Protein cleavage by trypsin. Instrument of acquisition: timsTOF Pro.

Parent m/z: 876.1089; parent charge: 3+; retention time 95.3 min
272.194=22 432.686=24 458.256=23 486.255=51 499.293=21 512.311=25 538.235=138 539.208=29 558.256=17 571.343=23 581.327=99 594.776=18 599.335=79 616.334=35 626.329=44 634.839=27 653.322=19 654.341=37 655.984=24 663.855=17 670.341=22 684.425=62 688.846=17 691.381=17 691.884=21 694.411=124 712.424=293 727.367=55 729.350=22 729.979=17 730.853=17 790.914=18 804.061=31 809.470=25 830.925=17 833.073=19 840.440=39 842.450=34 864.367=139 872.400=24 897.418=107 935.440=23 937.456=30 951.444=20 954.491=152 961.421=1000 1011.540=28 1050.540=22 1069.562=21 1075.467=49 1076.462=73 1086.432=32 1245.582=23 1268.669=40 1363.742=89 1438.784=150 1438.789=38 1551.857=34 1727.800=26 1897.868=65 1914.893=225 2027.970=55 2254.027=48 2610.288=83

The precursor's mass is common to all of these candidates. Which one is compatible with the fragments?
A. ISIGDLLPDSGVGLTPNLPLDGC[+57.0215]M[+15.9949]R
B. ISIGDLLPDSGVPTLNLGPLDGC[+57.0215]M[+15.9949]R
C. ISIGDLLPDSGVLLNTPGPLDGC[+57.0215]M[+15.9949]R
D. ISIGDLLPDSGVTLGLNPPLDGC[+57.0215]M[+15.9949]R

Candidate D. The matched b and y ions number 12 for A, 10 for B, 10 for C and 18 for D.

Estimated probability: 0.99
Peak assignments:
y8: 961.421
b7: 712.424
y18: 1914.893
b15: 1438.784
y7: 864.367
y9 2+: 538.235
b7-H2O: 694.411
y8-CH4SO: 897.418
b6-H2O: 581.327
b14-H2O: 1363.742
b6: 599.335
y18-NH3: 1897.868
a7: 684.425
y19: 2027.970
b5: 486.255
y9: 1075.467
b13: 1268.669
b16: 1551.857
y4: 539.208
b10: 1011.540
b8: 809.470
y7 2+: 432.686
a5: 458.256
a6: 571.343
y11: 1245.582
b11-H2O: 1050.540
y10 2+: 594.776